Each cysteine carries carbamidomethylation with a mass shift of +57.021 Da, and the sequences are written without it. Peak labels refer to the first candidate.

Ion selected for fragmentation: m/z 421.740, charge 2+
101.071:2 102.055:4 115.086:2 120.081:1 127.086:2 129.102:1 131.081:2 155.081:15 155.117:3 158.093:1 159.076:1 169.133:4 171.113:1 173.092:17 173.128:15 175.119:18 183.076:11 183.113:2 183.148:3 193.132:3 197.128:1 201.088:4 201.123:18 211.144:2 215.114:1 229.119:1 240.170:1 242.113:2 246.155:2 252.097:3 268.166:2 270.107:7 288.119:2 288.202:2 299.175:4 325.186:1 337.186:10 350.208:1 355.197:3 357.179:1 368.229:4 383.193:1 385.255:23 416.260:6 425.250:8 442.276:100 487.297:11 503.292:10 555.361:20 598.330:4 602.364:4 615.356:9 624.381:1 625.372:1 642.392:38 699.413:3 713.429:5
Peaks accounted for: 102.055 -> a1+, 127.086 -> int(GP-CO), 131.081 -> int(AS-CO), 155.081 -> int(GP), 158.093 -> y1-NH3+, 159.076 -> int(AS), 171.113 -> int(LG), 173.092 -> a2+, 173.128 -> int(SL-CO), 175.119 -> y1+, 183.076 -> b2-H2O+, 183.113 -> int(SL-H2O), 183.148 -> int(PI-CO), 201.088 -> b2+, 201.123 -> int(SL), 211.144 -> int(PI), 268.166 -> int(LGP), 270.107 -> b3-H2O+, 288.119 -> b3+, 288.202 -> y2+, 355.197 -> int(SLGP), 368.229 -> y3-NH3+, 383.193 -> b4-H2O+, 385.255 -> y3+, 425.250 -> y4-NH3+, 442.276 -> y4+, 555.361 -> y5+, 624.381 -> y6-H2O+, 625.372 -> y6-NH3+, 642.392 -> y6+, 713.429 -> y7+
Candidates, best first:
1. EASLGPIR (high)
PTMs: none
Matched intensity: 78%
Bonds covered: 7 of 7
Observed mass: 841.465 Da

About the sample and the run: The sample: material: cells. Peptides were generated by digestion with trypsin. Measurements were performed with Orbitrap Fusion Lumos as the instrument.